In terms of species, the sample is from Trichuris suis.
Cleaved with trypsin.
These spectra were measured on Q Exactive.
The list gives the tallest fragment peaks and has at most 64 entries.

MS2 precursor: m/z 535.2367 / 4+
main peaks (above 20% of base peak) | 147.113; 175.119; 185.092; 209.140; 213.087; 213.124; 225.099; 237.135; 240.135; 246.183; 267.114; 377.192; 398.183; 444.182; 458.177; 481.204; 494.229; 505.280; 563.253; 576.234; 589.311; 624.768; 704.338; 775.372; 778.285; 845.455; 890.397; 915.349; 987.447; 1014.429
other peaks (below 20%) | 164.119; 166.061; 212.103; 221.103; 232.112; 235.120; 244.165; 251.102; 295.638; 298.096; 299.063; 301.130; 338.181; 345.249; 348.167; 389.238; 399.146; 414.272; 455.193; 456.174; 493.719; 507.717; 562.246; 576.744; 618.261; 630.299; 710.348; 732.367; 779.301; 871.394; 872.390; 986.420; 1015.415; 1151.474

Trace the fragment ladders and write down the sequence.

Taking the precursor at m/z 535.2367 with its charge of 4+, we get a neutral mass of 2136.918 Da.

Series: y; read from: C-terminus; start: water plus a proton (19.018):
y2 213.124: +194.106 = possibly P + P
y ion 589.311: +376.187 = a gap that this step does not resolve
y ion 704.338: +115.027 = D
y ion 775.372: +71.034 = A
y ion 890.397: +115.025 = D
y ion 987.447: +97.050 = P
What is left from the last y ion to MH+: 1150.48 = a gap that this step does not resolve

We read the b series from the N-terminus, starting from a proton (1.007):
b2 237.135: +236.128 = a gap that fits H + V (order open)
b4 481.204: +244.069 = a gap that fits D + E, or M(+15.99) + P (order open)
b5 618.261: +137.057 = H
b6 778.285: +160.024 = C(+57.02)
b7 915.349: +137.064 = H
b8 1014.429: +99.080 = V
b9 1151.474: +137.045 = H

The steps fix <gap 236.128><gap 244.069>HC[Carbamidomethyl]HVHPDAD<gap 376.187><gap 194.106>, where a mass stands for residues that they leave open.

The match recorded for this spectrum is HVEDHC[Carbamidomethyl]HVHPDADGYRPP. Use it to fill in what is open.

236.128 = HV (calculated 236.127)
244.069 = ED (calculated 244.070)
376.187 = GYR (calculated 376.186)
194.106 = PP (calculated 194.106)
The whole peptide comes to 2136.918 Da, against 2136.918 measured.

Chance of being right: 0.99
Interpreted peaks: internal PD-CO 185.092 | a2 209.140 | internal PD 213.087 | y2 213.124 | internal HP 235.120 | b2 237.135 | internal HC[Carbamidomethyl] 298.096 | a3 338.181 | b3-H2O 348.167 | internal GYR 377.192 | b11^3 455.193 | internal PDADG 456.174 | b7^2 458.177 | b4 481.204 | y9^2 494.229 | b8^2 507.717 | b9^2 576.234 | y5 589.311 | b5 618.261 | b10^2 624.768 | y6 704.338 | y7 775.372 | b6 778.285 | y8-H2O 872.390 | y8 890.397 | b7 915.349 | a8 986.420 | y9 987.447 | b8 1014.429 | b9 1151.474